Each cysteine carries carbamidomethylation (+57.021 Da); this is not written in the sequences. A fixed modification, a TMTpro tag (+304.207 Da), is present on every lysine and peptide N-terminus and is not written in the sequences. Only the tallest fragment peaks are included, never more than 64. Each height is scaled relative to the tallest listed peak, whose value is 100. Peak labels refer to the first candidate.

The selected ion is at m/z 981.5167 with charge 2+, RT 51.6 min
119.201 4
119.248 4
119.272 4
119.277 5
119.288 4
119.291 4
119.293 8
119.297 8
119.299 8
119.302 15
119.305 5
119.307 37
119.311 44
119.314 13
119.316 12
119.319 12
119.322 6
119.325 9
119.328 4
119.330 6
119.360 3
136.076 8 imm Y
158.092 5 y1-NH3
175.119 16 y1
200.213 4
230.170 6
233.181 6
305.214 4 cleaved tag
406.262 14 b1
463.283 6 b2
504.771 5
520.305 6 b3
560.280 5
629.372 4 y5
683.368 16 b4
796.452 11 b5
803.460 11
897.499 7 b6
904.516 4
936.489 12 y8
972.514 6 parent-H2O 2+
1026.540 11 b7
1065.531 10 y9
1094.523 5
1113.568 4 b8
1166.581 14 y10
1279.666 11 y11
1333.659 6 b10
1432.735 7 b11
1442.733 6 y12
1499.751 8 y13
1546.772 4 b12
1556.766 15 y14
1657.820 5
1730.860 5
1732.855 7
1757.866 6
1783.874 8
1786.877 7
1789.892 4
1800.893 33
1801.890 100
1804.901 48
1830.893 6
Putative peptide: TGGYLTESGYVNLQR (0.99)
Mods: only the fixed ones | Mass error: +0.5 ppm | Matched intensity: 30% | Backbone bonds with an ion: 12 of 14 | Source protein: 5'-3' exoribonuclease 2 (Xrn2, Q9DBR1) | Stretches of unproven order: G9-Y10, L13-Q14

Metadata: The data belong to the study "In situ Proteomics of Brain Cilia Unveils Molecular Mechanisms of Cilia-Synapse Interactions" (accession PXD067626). This sample is of Mus musculus origin. The sample: extract: streptavidin-enriched biotinylated proteins. Protease used: trypsin. Frag. method: HCD.